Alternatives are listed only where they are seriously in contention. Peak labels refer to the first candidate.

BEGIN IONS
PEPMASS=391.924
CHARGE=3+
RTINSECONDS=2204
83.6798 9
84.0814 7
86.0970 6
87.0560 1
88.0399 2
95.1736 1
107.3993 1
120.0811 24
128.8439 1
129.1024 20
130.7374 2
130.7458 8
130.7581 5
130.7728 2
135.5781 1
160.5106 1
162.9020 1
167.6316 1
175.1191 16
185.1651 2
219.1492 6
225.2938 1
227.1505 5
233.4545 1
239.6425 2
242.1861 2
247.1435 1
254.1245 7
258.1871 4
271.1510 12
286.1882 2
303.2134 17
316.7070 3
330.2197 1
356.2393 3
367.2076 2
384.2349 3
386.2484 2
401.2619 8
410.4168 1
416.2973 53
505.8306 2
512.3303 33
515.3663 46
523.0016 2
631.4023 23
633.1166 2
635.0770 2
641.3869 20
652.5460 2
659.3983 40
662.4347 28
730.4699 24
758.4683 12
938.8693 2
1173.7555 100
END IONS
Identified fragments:
- 84.0814: imm(K-NH3)
- 86.0970: imm(L/I)
- 87.0560: a1
- 120.0811: imm(F)
- 175.1191: y1
- 219.1492: internal FV-CO
- 242.1861: internal IK
- 247.1435: internal FV
- 254.1245: b2-NH3
- 258.1871: y4^2
- 271.1510: b2
- 286.1882: y2-NH3
- 303.2134: y2
- 356.2393: a3
- 367.2076: b3-NH3
- 384.2349: b3
- 386.2484: parent-NH3^3
- 416.2973: y3
- 512.3303: b4
- 515.3663: y4
- 631.4023: a5
- 641.3869: b5-H2O
- 659.3983: b5
- 662.4347: y5
- 730.4699: a6
- 758.4683: b6
- 1173.7555: parent
Candidates, best first:
1) NRIKFVIKR: 99%
Modifications: none
Formula: C54H96N18O11
Calculated monoisotopic mass: 1172.7506 Da
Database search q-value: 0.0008
Source protein: General transcription factor II-I (GTF2I, P78347)
Protein positions: 532-540
Species: Homo sapiens
Measured neutral mass: 1172.750 Da
Order not shown by the fragments: N1-R2

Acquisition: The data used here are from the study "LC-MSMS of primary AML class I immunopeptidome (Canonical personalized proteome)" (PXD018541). Derived from Homo sapiens. The study sought tumor-specific antigens for an anti-leukemia vaccine by deep profiling of MHC class I-presented peptides from primary acute myeloid leukemia samples of 19 patients. Immunopeptidomes were searched against personalized canonical proteomes derived from each patient's RNA sequencing. One patient sample was expanded as a xenograft tumor in immunodeficient mice. The sample: material: leukemic blasts; clinical group: acute myeloid leukemia; extract: MHC class I peptides. Proteolytic digestion was not part of the sample preparation. Recorded on Q Exactive HF.